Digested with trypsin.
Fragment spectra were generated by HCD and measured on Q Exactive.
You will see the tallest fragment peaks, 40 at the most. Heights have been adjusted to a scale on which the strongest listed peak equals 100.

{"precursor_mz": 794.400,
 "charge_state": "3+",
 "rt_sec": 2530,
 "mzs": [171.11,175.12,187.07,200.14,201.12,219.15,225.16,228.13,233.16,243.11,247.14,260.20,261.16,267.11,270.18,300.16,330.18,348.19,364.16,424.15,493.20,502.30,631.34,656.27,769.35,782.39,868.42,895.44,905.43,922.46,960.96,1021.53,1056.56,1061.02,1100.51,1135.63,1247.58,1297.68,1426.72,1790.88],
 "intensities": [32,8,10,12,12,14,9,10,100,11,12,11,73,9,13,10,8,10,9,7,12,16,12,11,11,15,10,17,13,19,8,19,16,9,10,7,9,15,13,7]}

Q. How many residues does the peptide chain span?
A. Its length is 19 residues.

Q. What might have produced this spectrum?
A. IFVTMPEHEYLVQYENQLK
Estimated confidence: confident
Other contenders: -

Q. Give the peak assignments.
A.
a2: 233.16
b2: 261.16
y8: 1021.53
y7: 922.46
y14++: 895.44
y4: 502.30
y10: 1297.68
y12++: 782.39
internal-FV-CO: 219.15
y7-NH3: 905.43
y11: 1426.72
internal-VT: 201.12
internal-PEHE: 493.20
y5: 631.34
internal-FV: 247.14
internal-VQ-CO: 200.14
internal-PEHEYL: 769.35
internal-NQ: 243.11
internal-PEHEY: 656.27
y2: 260.20
internal-FVT: 348.19
internal-VQ: 228.13
internal-EH: 267.11
internal-PEH: 364.16
b10: 1247.58
y17++: 1061.02
internal-FVT-H2O: 330.18
y15++: 960.96

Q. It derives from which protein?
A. Hydrolase (VSAL_I2932, B6EGQ1), residues 146 to 164.

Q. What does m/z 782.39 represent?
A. m/z 782.39 is identified as y12++, representing the last 12 residues (HEYLVQYENQLK), charge 2+.

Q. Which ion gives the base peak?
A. m/z 233.16 is assigned as a2, that is, the first 2 residues (IF), charge 1+, minus CO.

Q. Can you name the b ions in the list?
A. b2 and b10.